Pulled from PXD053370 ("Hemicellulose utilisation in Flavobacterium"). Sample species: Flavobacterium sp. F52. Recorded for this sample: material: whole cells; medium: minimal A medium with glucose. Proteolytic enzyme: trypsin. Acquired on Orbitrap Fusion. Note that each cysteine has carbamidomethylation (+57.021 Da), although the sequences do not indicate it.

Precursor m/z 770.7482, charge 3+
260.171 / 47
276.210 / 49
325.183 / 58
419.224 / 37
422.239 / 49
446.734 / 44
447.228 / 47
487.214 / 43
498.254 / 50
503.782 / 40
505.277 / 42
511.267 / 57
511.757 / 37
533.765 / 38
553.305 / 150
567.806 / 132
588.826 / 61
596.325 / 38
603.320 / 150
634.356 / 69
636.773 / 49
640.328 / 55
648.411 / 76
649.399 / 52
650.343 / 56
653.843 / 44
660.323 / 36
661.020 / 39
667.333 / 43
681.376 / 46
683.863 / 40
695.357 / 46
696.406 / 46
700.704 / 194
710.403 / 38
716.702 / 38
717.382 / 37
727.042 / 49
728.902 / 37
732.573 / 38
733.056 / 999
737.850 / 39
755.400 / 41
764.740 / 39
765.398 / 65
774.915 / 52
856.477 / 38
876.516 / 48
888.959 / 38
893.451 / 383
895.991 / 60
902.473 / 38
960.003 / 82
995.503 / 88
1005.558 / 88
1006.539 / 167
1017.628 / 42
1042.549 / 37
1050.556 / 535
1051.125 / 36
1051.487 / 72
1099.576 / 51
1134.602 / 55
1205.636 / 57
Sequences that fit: {"LPPQVIDLEEAVLGAMMIDKK": "about even", "LPPQVLDLEEAVLGAMMIDKK": "about even"}
Neutral mass: 2309.223 Da
Fragment matches for the first candidate:
260.171 / 47 (unknown)
276.210 / 49 (unknown)
325.183 / 58 (unknown)
419.224 / 37 (b4-NH3)
422.239 / 49 (internal-PPQV)
446.734 / 44 (unknown)
447.228 / 47 (y8^2+)
487.214 / 43 (unknown)
498.254 / 50 (unknown)
503.782 / 40 (unknown)
505.277 / 42 (unknown)
511.267 / 57 (unknown)
511.757 / 37 (unknown)
533.765 / 38 (unknown)
553.305 / 150 (y10^2+)
567.806 / 132 (unknown)
588.826 / 61 (y11^2+)
596.325 / 38 (unknown)
603.320 / 150 (unknown)
634.356 / 69 (y5)
636.773 / 49 (unknown)
640.328 / 55 (unknown)
648.411 / 76 (b6)
649.399 / 52 (unknown)
650.343 / 56 (unknown)
653.843 / 44 (unknown)
660.323 / 36 (unknown)
661.020 / 39 (unknown)
667.333 / 43 (unknown)
681.376 / 46 (unknown)
683.863 / 40 (unknown)
695.357 / 46 (unknown)
696.406 / 46 (unknown)
700.704 / 194 (y19^3+)
710.403 / 38 (unknown)
716.702 / 38 (unknown)
717.382 / 37 (unknown)
727.042 / 49 (unknown)
728.902 / 37 (unknown)
732.573 / 38 (unknown)
733.056 / 999 (y20^3+)
737.850 / 39 (unknown)
755.400 / 41 (unknown)
764.740 / 39 (precursor-H2O^3+)
765.398 / 65 (y6)
774.915 / 52 (unknown)
856.477 / 38 (unknown)
876.516 / 48 (b8)
888.959 / 38 (unknown)
893.451 / 383 (y8)
895.991 / 60 (unknown)
902.473 / 38 (unknown)
960.003 / 82 (unknown)
995.503 / 88 (unknown)
1005.558 / 88 (b9)
1006.539 / 167 (y9)
1017.628 / 42 (unknown)
1042.549 / 37 (unknown)
1050.556 / 535 (y19^2+)
1051.125 / 36 (unknown)
1051.487 / 72 (unknown)
1099.576 / 51 (unknown)
1134.602 / 55 (b10)
1205.636 / 57 (b11)